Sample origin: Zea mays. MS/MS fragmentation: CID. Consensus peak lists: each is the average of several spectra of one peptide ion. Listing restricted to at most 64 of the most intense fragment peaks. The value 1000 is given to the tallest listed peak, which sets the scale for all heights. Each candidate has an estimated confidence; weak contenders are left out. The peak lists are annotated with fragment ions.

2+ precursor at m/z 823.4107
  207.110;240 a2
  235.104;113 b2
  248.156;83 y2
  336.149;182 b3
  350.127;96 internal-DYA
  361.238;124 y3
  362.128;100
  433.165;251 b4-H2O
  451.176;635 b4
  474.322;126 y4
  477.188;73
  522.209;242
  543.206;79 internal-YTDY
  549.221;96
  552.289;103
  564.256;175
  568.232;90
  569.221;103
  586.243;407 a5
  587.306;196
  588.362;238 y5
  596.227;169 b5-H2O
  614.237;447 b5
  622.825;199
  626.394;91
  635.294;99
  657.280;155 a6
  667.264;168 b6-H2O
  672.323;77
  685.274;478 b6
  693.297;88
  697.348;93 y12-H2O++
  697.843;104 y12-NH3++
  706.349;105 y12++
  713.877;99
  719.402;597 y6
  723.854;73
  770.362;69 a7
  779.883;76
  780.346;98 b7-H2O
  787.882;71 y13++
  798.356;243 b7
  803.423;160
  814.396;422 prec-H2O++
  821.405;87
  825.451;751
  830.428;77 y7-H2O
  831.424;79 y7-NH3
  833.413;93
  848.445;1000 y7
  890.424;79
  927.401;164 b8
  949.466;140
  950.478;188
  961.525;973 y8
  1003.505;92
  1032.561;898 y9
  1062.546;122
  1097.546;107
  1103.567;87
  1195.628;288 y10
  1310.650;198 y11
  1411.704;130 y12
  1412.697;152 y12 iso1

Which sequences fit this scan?
1. AYTDYALEMNLITK (prob. 99%)

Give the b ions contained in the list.
b2, b3, b4, b5, b6, b7 and b8.

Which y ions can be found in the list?
y2, y3, y4, y5, y6, y7, y8, y9, y10, y11, y12 and y13.

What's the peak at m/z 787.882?
m/z 787.882 = y13++; the last 13 residues (YTDYALEMNLITK), charge 2+.